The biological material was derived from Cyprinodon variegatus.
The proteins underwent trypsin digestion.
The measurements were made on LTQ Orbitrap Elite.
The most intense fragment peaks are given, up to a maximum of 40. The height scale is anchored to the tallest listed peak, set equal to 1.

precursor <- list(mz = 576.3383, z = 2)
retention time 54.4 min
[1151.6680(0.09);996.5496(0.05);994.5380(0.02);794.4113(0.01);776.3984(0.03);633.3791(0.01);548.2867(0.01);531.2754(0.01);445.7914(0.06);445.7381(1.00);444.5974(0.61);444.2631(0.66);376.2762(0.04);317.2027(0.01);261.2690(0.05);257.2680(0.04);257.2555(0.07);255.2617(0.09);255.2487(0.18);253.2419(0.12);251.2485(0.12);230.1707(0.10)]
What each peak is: 376.2762 = y1; 317.2027 = b1; 548.2867 = b4; 776.3984 = b6; 1151.6680 = parent; 230.1707 = whole tag
Best hit: (tmt)-SSSGIDK(tmt)
Confidence: highly likely, 90%
Competing matches: none in contention
Calculated mass: 1150.6599 Da; Stretches of unproven order: S2-G4, I5-D6